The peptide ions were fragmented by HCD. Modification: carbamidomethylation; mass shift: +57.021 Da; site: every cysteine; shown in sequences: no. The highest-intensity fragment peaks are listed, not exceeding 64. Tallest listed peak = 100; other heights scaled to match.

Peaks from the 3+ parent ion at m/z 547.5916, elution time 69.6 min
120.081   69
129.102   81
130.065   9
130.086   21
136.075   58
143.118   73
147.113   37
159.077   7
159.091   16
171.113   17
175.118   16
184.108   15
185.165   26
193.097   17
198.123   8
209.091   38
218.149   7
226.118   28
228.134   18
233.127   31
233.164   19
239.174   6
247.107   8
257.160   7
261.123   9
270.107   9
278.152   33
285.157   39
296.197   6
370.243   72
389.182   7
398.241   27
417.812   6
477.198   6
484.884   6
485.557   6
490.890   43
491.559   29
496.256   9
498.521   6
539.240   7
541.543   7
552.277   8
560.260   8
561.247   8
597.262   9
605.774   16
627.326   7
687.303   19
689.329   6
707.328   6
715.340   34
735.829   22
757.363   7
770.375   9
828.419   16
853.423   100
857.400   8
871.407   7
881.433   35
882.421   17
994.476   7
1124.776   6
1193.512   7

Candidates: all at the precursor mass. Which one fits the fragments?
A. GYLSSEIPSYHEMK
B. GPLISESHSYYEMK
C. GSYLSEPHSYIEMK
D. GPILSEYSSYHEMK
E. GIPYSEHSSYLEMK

Candidate E. b and y ions matched: 3 for A, 3 for B, 5 for C, 4 for D and 10 for E.

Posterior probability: 99%
Explained peaks: y1-H2O = 129.102; y1-NH3 = 130.086; immonium Y = 136.075; a2 = 143.118; y1 = 147.113; b2 = 171.113; y2-NH3 = 261.123; y2 = 278.152; y3-H2O = 389.182; int(PYSE) = 477.198; y12+++ = 490.890; b10++ = 561.247; y10-NH3++ = 597.262; y10++ = 605.774; y11++ = 687.303; y12++ = 735.829; y6 = 770.375; y7 = 857.400; y8 = 994.476; y10-NH3 = 1193.512